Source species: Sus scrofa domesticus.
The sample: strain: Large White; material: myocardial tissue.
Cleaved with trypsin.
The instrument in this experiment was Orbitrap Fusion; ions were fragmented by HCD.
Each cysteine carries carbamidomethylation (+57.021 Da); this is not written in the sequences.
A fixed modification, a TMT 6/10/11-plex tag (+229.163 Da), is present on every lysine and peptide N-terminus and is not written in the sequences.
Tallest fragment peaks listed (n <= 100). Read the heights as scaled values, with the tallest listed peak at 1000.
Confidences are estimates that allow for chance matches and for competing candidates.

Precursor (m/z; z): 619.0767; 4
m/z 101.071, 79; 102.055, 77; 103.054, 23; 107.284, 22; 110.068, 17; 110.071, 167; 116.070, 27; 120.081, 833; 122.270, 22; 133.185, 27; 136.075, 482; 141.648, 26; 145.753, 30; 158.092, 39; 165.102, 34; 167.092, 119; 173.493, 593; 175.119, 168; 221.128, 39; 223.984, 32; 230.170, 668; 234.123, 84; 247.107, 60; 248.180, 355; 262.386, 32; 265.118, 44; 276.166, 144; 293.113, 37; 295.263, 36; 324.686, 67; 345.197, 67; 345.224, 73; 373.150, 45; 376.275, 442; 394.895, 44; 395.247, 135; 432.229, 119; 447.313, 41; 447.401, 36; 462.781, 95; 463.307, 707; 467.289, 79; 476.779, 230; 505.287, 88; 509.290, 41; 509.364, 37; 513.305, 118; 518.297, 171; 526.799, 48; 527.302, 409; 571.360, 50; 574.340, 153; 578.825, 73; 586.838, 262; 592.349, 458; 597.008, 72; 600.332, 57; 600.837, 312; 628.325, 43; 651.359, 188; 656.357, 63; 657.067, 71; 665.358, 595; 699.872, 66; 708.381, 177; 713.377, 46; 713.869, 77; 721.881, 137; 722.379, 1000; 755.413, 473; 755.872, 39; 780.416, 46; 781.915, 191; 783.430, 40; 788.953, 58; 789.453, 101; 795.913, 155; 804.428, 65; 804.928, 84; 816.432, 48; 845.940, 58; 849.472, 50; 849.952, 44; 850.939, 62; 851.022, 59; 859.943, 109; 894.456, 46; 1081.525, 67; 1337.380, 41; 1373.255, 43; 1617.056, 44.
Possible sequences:
- SDKYTFENFQYESK | almost certain
Mods: only the fixed ones
Precursor mass error: -0.2 ppm
Share of listed intensity explained: 60%
Measured neutral mass: 2472.278 Da
Explained peaks:
* 101.071 = imm Q
* 102.055 = imm E
* 120.081 = imm F
* 136.075 = imm Y
* 230.170 = tag ion
* 247.107 = YT-H2O internal
* 265.118 = YT internal
* 293.113 = YE internal
* 376.275 = y1
* 395.247 = b3²⁺
* 432.229 = b2
* 463.307 = y2
* 476.779 = b4²⁺
* 518.297 = b5-H2O²⁺
* 527.302 = b5²⁺
* 574.340 = y3-H2O
* 592.349 = y3
* 600.837 = b6²⁺
* 656.357 = b7-H2O²⁺
* 665.358 = b7²⁺
* 713.377 = b8-H2O²⁺
* 713.869 = b8-NH3²⁺
* 722.379 = b8²⁺
* 755.413 = y4
* 795.913 = b9²⁺
* 850.939 = b10-H2O²⁺
* 859.943 = b10²⁺